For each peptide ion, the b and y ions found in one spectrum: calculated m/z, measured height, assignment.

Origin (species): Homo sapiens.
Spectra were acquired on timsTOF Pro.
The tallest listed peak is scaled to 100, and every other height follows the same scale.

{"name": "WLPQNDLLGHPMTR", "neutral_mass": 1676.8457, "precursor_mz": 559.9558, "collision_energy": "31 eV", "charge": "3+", "peak_mz": [252.634,276.167,349.674,406.216,407.207,462.758,504.260,520.271,577.293,636.330,641.319,641.322,689.848,698.340,746.390,754.352,811.424,867.436,924.508,1039.535,1153.578], "intensity": [35,24,53,31,30,40,100,34,19,18,42,73,36,49,28,25,53,29,52,28,31], "annotation": ["y4 2+","y2","y6 2+","y7 2+","y3","y8 2+","y4","y9 2+","y10 2+","b11 2+","y5","y11 2+","y12 2+","y6","y13 2+","b6","y7","b7","y8","y9","y10"]}

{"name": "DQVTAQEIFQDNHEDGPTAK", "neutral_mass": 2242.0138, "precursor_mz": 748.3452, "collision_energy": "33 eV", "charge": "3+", "peak_mz": [319.198,343.161,444.209,473.272,643.305,679.802,717.341,864.895,900.413,950.937,968.443,1000.471,1083.470,1211.529,1358.597], "intensity": [58,100,40,41,25,59,29,41,80,75,30,32,52,35,43], "annotation": ["y3","b3","b4","y5","b6","y12 2+","y7","y15 2+","y16 2+","y17 2+","y9","y18 2+","y10","y11","y12"]}

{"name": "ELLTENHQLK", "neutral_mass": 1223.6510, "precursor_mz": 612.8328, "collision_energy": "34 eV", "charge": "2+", "peak_mz": [243.134,525.314,586.308,639.357,768.400,837.410,869.448,965.469,982.532], "intensity": [72,44,85,46,25,28,91,100,82], "annotation": ["b2","y4","b5","y5","y6","b7","y7","b8","y8"]}

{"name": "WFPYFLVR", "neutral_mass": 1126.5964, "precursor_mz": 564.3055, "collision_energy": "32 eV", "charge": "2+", "peak_mz": [387.271,534.340,697.403,794.456,941.524], "intensity": [28,100,91,73,94], "annotation": ["y3","y4","y5","y6","y7"]}

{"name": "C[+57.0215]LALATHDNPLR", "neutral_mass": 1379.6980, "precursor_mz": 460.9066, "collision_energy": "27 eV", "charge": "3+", "peak_mz": [274.122,345.159,376.196,385.256,426.720,462.238,499.299,518.780,554.299,610.841,614.326,630.328,751.385,852.432,923.469,1036.553], "intensity": [48,47,100,44,63,97,56,77,60,15,89,44,88,31,70,42], "annotation": ["b2","b3","y6 2+","y3","y7 2+","y8 2+","y4","y9 2+","y10 2+","y11 2+","y5","b6","y6","y7","y8","y9"]}